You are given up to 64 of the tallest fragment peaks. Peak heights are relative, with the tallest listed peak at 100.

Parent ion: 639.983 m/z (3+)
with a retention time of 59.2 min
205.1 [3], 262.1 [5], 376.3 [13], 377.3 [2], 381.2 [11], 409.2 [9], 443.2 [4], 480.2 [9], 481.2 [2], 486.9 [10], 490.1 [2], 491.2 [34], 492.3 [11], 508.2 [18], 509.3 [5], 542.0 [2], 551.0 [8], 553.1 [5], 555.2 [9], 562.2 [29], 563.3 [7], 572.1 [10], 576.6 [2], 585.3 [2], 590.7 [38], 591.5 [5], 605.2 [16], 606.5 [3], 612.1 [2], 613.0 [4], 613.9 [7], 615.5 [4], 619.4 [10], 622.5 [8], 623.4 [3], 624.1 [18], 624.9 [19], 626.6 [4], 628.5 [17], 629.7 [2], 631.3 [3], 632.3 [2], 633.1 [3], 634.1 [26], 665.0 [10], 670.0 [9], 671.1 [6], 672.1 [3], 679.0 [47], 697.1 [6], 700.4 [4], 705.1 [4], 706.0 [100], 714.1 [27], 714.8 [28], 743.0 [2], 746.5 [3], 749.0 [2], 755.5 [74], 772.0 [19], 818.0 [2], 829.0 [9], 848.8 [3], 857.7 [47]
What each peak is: 376.3 [y1 +K[TMT6plex]], 491.2 [y2 +D], 562.2 [y3 +A], 443.2 [y6^2+ +HDA], 486.9 [y7^2+ +S], 551.0 [y8^2+ +Q], 706.0 [y10^2+ +YF], 755.5 [y11^2+ +V], 829.0 [y12^2+ +F], 857.7 [y13^2+ +G], 572.1 [y13^3+], 205.1 [b2 +GF], 262.1 [b3 +G], 409.2 [b4 +F], 508.2 [b5 +V], 679.0 [b12^2+], 714.8 [b13^2+ +A], 772.0 [b14^2+ +D], 670.0 [b12-H2O^2+], 480.2 [a5], 377.3 [y1 iso1], 492.3 [y2 iso1], 509.3 [b5 iso1], 563.3 [y3 iso1]
Candidate sequences:
* GFGFVYFQSHDAADK[TMT6plex]	99%
Modifications: a TMT 6/10/11-plex tag on K15
Molecular formula: C87[13C]4H125N20[15N]O25
Calculated mass: 1916.9260 Da
Bonds covered: 10 of 14
Observed mass: 1916.927 Da
Order not fixed by the main ion series: G1-F2, Y6-F7, H10-A12

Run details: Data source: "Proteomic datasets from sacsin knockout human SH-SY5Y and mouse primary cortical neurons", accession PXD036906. Taxon: Mus musculus. Enzyme used for proteolysis: trypsin. Peptides were fragmented with CID. Fragment tolerance: 0.5 m/z.